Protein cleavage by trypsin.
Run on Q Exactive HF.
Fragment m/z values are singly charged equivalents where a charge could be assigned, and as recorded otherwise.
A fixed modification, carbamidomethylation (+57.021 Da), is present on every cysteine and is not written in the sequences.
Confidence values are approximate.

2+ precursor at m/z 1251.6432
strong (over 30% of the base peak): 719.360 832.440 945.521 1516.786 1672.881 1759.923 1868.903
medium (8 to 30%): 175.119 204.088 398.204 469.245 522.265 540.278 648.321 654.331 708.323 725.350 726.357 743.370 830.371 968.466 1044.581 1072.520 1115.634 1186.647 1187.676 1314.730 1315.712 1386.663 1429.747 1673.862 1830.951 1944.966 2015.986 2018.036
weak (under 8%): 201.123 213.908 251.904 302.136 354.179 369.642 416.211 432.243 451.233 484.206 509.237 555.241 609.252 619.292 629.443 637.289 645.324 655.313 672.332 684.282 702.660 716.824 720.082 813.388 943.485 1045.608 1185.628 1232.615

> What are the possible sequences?
GGTVTAANASGVSDGAAAVIIASEDAVK (confidence 99%)

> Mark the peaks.
201.12: internal-TV, 302.14: internal-VSD, 398.20: b5-H2O+, 416.21: b5+, 432.24: y4+, 469.25: b6-H2O+, 540.28: b7-H2O+, 648.32: y6+, 654.33: b8-H2O+, 655.31: b8-NH3+, 672.33: b8+, 719.36: y7+, 725.35: b9-H2O+, 743.37: b9+, 813.39: b10-NH3+, 832.44: y8+, 945.52: y9+, 968.47: b12-H2O+, 1044.58: y10+, 1115.63: y11+, 1185.63: y26-H2O++, 1186.65: y12+, 1314.73: y14+, 1429.75: y15+, 1516.79: y16+, 1672.88: y18+, 1759.92: y19+, 1830.95: y20+, 1944.97: y21+, 2015.99: y22+